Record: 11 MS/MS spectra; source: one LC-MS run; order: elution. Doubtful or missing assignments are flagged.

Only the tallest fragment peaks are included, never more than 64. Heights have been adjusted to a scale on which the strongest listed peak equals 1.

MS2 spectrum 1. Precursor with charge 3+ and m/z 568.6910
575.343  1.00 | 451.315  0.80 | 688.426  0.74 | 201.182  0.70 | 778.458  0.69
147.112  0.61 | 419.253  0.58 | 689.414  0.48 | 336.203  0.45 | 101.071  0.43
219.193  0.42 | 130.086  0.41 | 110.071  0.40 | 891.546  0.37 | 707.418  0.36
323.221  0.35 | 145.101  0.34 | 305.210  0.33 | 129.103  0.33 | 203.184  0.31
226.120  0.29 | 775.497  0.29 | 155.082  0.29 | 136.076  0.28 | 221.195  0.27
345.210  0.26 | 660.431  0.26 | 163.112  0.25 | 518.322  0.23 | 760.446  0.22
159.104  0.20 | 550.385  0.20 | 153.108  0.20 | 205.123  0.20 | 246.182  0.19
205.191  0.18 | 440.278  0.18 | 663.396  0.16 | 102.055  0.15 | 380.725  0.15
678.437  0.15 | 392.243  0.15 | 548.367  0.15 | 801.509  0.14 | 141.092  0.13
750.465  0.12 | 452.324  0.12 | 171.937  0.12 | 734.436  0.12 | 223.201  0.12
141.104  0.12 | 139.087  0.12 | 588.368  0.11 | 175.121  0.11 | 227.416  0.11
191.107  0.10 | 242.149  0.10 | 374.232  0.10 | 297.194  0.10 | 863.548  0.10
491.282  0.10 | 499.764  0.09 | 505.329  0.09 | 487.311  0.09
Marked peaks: 451.315 -> y1, 550.385 -> y2, 678.437 -> y4, 775.497 -> y5, 419.253 -> b1, 518.322 -> b2, 575.343 -> b3, 688.426 -> b4, 801.509 -> b5, 660.431 -> y4-18, 101.071 -> immonium Q, 305.210 -> tag ion
Putative peptide: [+304.2054]-NVGLIQPGAVK[+304.2054]
Confidence: confident

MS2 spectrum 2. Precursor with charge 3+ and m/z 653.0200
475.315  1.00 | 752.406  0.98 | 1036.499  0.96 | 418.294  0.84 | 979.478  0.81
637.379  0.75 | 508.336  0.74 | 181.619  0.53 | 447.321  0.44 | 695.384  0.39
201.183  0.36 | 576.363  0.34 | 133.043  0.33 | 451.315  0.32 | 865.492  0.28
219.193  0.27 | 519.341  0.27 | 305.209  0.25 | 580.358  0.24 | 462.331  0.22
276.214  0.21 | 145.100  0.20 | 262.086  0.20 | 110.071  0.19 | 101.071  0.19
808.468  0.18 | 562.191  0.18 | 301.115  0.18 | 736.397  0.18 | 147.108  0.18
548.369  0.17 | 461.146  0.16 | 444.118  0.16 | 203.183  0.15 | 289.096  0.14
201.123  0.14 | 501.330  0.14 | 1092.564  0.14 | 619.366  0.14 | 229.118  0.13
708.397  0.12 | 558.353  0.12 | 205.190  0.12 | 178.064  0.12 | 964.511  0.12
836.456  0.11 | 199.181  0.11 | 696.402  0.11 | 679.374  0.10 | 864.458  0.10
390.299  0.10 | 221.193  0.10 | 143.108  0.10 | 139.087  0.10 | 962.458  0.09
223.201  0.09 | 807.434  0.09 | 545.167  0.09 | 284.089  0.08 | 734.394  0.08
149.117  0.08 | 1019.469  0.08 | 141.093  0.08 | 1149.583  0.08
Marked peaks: 451.315 -> y1, 637.379 -> y2, 752.406 -> y3, 865.492 -> y4, 418.294 -> b1, 519.341 -> b2, 679.374 -> b3, 807.434 -> b4, 864.458 -> b5, 979.478 -> b6, 1092.564 -> b7, 619.366 -> y2-18, 734.394 -> y3-18, 501.330 -> b2-18, 962.458 -> b6-17, 390.299 -> a1, 836.456 -> a5, 301.115 -> int. QGD, 461.146 -> int. C[+57.0215]QGD, 101.071 -> immonium Q, 133.043 -> immonium C(cam), 305.209 -> tag ion
Putative peptide: [+304.2054]-ITC[+57.0215]QGDLLDE[+57.0215]K[+304.2054]
Confidence: likely

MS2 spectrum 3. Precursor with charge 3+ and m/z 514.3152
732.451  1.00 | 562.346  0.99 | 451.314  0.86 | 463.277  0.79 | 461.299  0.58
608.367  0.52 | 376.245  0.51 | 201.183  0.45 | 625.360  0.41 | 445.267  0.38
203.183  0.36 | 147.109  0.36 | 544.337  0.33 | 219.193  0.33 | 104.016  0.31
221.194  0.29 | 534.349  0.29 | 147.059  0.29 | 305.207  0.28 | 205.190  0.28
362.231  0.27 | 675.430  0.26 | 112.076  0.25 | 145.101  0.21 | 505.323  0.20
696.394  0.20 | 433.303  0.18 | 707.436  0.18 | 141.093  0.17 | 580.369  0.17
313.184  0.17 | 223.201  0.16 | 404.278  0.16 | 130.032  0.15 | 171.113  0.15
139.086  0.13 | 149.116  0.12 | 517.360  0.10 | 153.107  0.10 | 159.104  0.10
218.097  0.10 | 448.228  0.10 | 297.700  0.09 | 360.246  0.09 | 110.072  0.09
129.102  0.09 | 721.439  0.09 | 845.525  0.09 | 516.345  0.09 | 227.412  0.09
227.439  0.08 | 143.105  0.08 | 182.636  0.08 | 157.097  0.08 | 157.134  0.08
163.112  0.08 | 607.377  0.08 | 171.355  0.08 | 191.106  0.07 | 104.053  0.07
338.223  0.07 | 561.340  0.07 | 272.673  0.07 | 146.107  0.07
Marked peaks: 451.314 -> y1, 625.360 -> y2, 313.184 -> y2(2+), 696.394 -> y3, 376.245 -> b1, 463.277 -> b2, 562.346 -> b3, 675.430 -> b4, 732.451 -> b5, 845.525 -> b6, 433.303 -> y1-18, 445.267 -> b2-18, 544.337 -> b3-18, 534.349 -> a3, 171.113 -> int. LG
Putative peptide: [+304.2054]-ASVLGLAC[+71.0371]K[+304.2054]
Confidence: probable

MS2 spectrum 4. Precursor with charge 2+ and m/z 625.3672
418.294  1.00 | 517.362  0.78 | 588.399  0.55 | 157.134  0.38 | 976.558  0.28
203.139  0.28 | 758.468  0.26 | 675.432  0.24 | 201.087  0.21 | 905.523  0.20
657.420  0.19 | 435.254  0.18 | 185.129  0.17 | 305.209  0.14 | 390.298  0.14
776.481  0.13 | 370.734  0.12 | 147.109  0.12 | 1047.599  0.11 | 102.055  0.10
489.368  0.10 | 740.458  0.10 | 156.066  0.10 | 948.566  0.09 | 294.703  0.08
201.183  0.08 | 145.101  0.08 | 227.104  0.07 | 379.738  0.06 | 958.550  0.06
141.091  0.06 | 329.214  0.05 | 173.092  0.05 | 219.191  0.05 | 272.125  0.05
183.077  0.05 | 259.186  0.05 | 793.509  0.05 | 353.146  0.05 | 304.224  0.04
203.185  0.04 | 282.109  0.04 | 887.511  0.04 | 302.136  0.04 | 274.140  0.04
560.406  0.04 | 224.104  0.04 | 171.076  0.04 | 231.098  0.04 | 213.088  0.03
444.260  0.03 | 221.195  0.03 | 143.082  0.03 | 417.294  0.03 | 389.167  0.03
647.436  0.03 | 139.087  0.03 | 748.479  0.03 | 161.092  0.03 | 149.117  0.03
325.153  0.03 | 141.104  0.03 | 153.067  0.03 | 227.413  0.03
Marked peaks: 203.139 -> y2, 418.294 -> b1, 517.362 -> b2, 588.399 -> b3, 675.432 -> b4, 776.481 -> b5, 905.523 -> b6, 976.558 -> b7, 1047.599 -> b8, 185.129 -> y2-18, 657.420 -> b4-18, 758.468 -> b5-18, 887.511 -> b6-18, 958.550 -> b7-18, 390.298 -> a1, 489.368 -> a2, 560.406 -> a3, 647.436 -> a4, 748.479 -> a5, 948.566 -> a7, 143.082 -> int. AA, 173.092 -> int. Q[+0.9840]A-28, 201.087 -> int. Q[+0.9840]A, 213.088 -> int. TQ[+0.9840]-18, 231.098 -> int. TQ[+0.9840], 272.125 -> int. Q[+0.9840]AA, 302.136 -> int. TQ[+0.9840]A, 389.167 -> int. ASTQ[+0.9840], 305.209 -> tag ion
Putative peptide: [+304.2054]-LVASTQ[+0.9840]AALA
Confidence: confident

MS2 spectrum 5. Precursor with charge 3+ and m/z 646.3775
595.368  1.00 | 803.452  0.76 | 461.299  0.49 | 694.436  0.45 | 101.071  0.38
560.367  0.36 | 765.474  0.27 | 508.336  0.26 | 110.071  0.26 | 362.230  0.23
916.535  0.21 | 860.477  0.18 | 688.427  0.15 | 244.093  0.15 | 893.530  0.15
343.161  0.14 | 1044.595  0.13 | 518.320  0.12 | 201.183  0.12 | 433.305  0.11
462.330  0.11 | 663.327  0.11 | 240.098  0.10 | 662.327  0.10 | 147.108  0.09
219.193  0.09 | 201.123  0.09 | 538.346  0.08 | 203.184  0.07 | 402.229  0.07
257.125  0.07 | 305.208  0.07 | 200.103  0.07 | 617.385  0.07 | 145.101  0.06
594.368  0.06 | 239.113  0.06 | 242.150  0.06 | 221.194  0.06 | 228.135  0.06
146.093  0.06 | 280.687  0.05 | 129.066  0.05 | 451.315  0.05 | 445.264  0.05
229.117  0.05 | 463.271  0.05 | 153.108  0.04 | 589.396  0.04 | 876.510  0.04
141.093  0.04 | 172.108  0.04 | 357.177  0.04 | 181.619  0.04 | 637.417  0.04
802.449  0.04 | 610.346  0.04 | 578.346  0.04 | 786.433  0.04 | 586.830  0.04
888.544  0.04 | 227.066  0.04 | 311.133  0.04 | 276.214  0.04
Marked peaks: no assignments
Putative peptide: unassigned

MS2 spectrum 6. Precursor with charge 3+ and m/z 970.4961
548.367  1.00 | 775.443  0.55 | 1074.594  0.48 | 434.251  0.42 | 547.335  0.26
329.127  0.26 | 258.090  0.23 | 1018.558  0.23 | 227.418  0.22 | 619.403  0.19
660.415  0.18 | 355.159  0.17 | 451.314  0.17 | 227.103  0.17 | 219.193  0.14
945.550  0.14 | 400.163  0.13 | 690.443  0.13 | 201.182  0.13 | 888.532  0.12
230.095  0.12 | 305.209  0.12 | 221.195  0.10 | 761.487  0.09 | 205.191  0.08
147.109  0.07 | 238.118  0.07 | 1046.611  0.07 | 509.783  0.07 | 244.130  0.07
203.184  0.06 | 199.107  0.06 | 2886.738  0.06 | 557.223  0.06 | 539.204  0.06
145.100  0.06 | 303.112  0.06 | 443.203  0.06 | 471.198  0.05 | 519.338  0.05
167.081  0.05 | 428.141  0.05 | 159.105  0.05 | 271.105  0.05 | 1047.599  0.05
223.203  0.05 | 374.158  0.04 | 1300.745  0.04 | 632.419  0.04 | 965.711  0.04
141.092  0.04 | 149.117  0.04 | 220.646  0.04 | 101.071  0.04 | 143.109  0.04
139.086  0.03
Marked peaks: 451.314 -> y1, 548.367 -> y2, 619.403 -> y3, 690.443 -> y4, 761.487 -> y5, 1018.558 -> y7, 509.783 -> y7(2+), 434.251 -> b1, 547.335 -> b2, 660.415 -> b3, 775.443 -> b4, 888.532 -> b5, 945.550 -> b6, 1074.594 -> b7, 519.338 -> a2, 632.419 -> a3, 199.107 -> int. EP-28, 227.103 -> int. EP, 230.095 -> int. PC[+57.0215]-28, 258.090 -> int. PC[+57.0215], 303.112 -> int. C[+57.0215]AA, 329.127 -> int. PC[+57.0215]A, 355.159 -> int. PEQ, 400.163 -> int. PC[+57.0215]AA, 471.198 -> int. PC[+57.0215]AAA, 101.071 -> immonium Q, 305.209 -> tag ion
Putative peptide: [+304.2054]-ELLDLGEPEQSN[+0.9840]GGFPC[+57.0215]AAAPK[+304.2054]
Confidence: likely

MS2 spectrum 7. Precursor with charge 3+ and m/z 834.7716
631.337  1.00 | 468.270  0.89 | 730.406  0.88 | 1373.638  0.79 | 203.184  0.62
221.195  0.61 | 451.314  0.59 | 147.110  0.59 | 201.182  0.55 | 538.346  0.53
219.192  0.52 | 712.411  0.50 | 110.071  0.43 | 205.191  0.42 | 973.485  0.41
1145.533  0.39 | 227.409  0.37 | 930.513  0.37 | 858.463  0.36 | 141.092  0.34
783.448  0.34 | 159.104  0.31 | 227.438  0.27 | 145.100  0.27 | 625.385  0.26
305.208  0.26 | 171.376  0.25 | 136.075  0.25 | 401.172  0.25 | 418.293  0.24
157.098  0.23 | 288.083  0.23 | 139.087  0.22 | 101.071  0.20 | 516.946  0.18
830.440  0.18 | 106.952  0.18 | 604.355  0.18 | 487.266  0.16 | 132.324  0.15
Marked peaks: 451.314 -> y1, 538.346 -> y2, 625.385 -> y3, 712.411 -> y4, 783.448 -> y5, 930.513 -> y6, 468.270 -> b1, 631.337 -> b2, 730.406 -> b3, 858.463 -> b4, 973.485 -> b5, 1145.533 -> b7, 1373.638 -> b9, 288.083 -> int. DGD, 101.071 -> immonium Q, 136.075 -> immonium Y, 305.208 -> tag ion
Putative peptide: [+304.2054]-YYVQDGDLDVVFASSSK[+304.2054] at M+1
Confidence: confident

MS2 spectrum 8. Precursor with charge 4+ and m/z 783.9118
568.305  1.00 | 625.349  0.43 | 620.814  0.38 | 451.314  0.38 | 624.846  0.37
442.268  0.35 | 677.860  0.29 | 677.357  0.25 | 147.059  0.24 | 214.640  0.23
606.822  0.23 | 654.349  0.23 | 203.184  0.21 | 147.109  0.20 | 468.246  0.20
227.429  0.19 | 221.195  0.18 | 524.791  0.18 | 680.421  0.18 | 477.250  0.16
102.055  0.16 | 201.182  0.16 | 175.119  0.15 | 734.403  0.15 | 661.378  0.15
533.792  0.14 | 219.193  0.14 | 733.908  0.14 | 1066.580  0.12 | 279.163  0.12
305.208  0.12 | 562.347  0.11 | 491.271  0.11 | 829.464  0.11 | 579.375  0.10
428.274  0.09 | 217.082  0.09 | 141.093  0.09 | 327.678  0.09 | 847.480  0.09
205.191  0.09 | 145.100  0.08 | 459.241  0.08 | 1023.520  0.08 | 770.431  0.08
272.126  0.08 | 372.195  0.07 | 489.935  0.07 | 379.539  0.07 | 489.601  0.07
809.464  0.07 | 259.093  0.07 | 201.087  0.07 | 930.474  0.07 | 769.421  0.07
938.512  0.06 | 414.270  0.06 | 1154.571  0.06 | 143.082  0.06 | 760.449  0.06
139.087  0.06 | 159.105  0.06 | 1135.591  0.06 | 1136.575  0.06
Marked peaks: 451.314 -> y1, 579.375 -> y2, 680.421 -> y3, 809.464 -> y4, 938.512 -> y5, 1154.571 -> y7, 442.268 -> b1, 654.349 -> b3, 327.678 -> b3(2+), 477.250 -> b6(2+), 1066.580 -> b7, 533.792 -> b7(2+), 620.814 -> b8(2+), 677.357 -> b9(2+), 733.908 -> b10(2+), 769.421 -> b11(2+), 562.347 -> y2-17, 1136.575 -> y7-18, 468.246 -> b6-18(2+), 524.791 -> b7-18(2+), 414.270 -> a1, 102.055 -> immonium E, 677.860 -> b9(2+) iso1, 734.403 -> b10(2+) iso1
Putative peptide: [+304.2054]-HPDPTTLC[+71.0371]LIAAEAGLSEEETQK[+304.2054]
Confidence: probable

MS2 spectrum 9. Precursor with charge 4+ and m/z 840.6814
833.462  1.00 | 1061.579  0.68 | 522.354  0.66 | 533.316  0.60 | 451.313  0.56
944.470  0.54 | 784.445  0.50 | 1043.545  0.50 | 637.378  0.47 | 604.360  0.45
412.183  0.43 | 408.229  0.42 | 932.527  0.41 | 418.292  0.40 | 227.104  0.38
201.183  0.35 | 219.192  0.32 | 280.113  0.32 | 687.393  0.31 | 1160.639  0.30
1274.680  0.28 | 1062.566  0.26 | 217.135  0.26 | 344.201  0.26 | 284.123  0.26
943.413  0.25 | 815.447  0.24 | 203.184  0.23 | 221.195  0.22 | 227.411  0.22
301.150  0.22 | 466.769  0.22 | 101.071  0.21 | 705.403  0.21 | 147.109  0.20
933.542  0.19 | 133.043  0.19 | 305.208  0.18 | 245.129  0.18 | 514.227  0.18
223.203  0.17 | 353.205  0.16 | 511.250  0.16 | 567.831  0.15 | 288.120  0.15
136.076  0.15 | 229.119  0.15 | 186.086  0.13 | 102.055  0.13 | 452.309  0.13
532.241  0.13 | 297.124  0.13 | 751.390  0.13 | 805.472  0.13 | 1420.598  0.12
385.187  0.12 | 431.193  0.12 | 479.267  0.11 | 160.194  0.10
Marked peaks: 451.313 -> y1, 522.354 -> y2, 637.378 -> y3, 784.445 -> y4, 944.470 -> y5, 1043.545 -> y6, 418.292 -> b1, 533.316 -> b2, 604.360 -> b3, 705.403 -> b4, 833.462 -> b5, 932.527 -> b6, 1061.579 -> b7, 1160.639 -> b8, 1274.680 -> b9, 687.393 -> b4-18, 815.447 -> b5-18, 186.086 -> int. GQ, 245.129 -> int. PF, 284.123 -> int. PEG, 301.150 -> int. ATQ, 412.183 -> int. PEGQ, 511.250 -> int. PEGQV, 101.071 -> immonium Q, 102.055 -> immonium E, 133.043 -> immonium C(cam), 305.208 -> tag ion
Putative peptide: [+304.2054]-IDATQVEVNPFGETPEGQVVC[+57.0215]FDAK[+304.2054] at M+1
Confidence: confident

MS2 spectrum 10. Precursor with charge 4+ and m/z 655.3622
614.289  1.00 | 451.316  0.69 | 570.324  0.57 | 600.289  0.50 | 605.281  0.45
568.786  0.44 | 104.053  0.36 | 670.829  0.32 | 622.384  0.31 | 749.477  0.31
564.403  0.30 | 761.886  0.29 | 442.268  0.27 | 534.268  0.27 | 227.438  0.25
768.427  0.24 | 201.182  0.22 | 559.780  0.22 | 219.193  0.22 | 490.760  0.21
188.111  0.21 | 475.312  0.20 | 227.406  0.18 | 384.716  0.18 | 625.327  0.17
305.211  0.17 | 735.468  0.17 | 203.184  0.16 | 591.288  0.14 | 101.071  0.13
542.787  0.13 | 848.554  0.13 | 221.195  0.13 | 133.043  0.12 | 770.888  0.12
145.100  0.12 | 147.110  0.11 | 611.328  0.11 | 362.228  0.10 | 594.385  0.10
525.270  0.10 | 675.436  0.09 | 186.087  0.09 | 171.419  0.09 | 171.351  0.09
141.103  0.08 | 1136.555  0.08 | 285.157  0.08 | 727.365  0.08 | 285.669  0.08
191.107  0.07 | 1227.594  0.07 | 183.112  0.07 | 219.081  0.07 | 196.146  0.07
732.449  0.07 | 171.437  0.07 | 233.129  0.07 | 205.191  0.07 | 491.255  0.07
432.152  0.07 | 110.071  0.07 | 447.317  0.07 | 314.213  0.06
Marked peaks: 451.316 -> y1, 564.403 -> y2, 749.477 -> y4, 848.554 -> y5, 442.268 -> b1, 570.324 -> b2, 285.669 -> b2(2+), 768.427 -> b4, 384.716 -> b4(2+), 490.760 -> b6(2+), 534.268 -> b7(2+), 1227.594 -> b8, 614.289 -> b8(2+), 670.829 -> b9(2+), 727.365 -> b10(2+), 770.888 -> b11(2+), 675.436 -> y3-17, 732.449 -> y4-17, 525.270 -> b7-18(2+), 605.281 -> b8-18(2+), 761.886 -> b11-18(2+), 186.087 -> int. GQ, 101.071 -> immonium Q, 104.053 -> immonium M, 110.071 -> immonium H, 133.043 -> immonium C(cam), 305.211 -> tag ion
Putative peptide: [+304.2054]-HQPTPDSC[+57.0215]IISMVVGQLK[+304.2054]
Confidence: confident

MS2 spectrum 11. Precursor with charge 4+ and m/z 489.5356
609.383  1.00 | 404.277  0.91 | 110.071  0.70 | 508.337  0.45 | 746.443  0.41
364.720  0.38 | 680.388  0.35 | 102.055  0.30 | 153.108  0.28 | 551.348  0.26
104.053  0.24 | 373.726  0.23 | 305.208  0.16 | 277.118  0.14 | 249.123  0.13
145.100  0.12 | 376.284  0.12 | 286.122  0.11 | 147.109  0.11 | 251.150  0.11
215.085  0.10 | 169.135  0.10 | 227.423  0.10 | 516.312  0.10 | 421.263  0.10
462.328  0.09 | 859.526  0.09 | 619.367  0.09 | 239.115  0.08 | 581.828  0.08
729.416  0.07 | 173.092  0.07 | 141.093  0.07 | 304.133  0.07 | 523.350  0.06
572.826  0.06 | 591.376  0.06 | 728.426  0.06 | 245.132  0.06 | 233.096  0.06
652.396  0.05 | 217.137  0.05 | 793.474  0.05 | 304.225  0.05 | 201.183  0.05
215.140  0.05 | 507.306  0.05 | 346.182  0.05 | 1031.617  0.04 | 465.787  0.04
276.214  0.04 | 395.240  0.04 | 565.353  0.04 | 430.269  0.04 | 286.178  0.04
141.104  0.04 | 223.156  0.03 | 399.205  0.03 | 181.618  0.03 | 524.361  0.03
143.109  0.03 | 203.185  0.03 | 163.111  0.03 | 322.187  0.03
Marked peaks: no assignments
Putative peptide: unidentified

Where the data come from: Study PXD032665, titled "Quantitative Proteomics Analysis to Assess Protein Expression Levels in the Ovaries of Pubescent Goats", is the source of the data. Origin (species): Capra hircus. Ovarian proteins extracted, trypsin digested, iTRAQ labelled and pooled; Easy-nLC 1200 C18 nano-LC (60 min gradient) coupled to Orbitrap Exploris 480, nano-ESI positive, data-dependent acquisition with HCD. The sample: strain: Anhui white goat; material: ovary; itraq mix: prepubertal and pubertal ovaries. For digestion, trypsin was used.